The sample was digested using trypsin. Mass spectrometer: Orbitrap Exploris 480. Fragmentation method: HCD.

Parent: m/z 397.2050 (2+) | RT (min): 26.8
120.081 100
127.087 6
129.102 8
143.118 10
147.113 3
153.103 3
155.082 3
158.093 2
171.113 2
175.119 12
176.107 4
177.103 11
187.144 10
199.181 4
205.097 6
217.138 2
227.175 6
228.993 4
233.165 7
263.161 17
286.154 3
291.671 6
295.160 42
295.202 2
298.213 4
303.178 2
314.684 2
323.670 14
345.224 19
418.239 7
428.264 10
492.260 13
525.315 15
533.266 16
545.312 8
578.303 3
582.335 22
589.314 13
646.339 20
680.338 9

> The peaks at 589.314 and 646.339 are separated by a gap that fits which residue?
That is a gap of 57.025, so it matches glycine (G) (residue mass 57.021).

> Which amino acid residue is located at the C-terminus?
Arginine, written R.

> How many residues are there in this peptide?
Peptide length = 7 residues.

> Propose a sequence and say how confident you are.
FGPM[Oxidation]GIR, very high

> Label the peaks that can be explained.
immonium F (120.081); internal GP-CO (127.087); internal GI-CO (143.118); internal GP (155.082); y1-NH3 (158.093); internal GI (171.113); y1 (175.119); a2 (177.103); b2 (205.097); y5-CH4SO(2+) (263.161); y6-CH4SO(2+) (291.671); y5(2+) (295.160); y6(2+) (323.670); y3 (345.224); y4-CH4SO (428.264); y4 (492.260); y5-CH4SO (525.315); y6-CH4SO (582.335); y5 (589.314); y6 (646.339)

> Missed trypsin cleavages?
It has none.

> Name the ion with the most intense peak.
It is immonium F at m/z 120.081: the immonium ion of phenylalanine.

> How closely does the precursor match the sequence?
Theoretical m/z 397.2049; mass error +0.3 ppm.